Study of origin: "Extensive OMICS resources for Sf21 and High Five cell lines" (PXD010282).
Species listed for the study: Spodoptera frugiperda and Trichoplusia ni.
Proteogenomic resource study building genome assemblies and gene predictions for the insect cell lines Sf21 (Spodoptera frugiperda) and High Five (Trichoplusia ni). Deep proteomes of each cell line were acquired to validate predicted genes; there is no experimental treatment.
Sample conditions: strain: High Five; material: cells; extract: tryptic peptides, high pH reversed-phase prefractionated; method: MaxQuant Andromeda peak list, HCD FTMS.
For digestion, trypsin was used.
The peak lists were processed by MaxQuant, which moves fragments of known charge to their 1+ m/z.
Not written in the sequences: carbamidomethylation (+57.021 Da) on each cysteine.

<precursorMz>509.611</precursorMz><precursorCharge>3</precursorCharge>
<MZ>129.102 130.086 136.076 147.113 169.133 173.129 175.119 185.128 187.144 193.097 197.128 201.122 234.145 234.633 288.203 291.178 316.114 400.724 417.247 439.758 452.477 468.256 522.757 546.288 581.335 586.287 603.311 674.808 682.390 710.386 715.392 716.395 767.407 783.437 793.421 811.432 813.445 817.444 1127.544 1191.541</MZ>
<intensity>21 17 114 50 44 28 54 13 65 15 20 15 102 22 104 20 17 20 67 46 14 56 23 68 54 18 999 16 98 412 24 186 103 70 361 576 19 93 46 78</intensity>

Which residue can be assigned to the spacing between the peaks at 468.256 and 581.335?
The gap equals 113.079 and corresponds to leucine or isoleucine (L/I), which has a residue mass of 113.084.

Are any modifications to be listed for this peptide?
None to report.

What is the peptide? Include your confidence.
- PVRDLETIGEELR - high, 99%

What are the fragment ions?
169.133 (a2); 175.119 (y1); 197.128 (b2); 234.633 (b4²⁺); 288.203 (y2); 291.178 (b5²⁺); 316.114 (internal GEE); 417.247 (y3); 468.256 (b4); 546.288 (y4); 581.335 (b5); 586.287 (y5-NH3); 603.311 (y5); 682.390 (a6); 710.386 (b6); 715.392 (y12²⁺); 716.395 (y6); 783.437 (a7); 793.421 (b7-H2O); 811.432 (b7); 817.444 (y7)

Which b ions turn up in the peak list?
b2, b4, b5, b6 and b7.

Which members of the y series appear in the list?
y1, y2, y3, y4, y5, y6, y7 and y12.

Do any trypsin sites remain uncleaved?
Uncut after R3; total 1.

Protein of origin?
Obg-like ATPase 1 (LOC118267259, A0A9R0E5I7, Spodoptera frugiperda), residues 140 to 152 (shared; other genes: 4).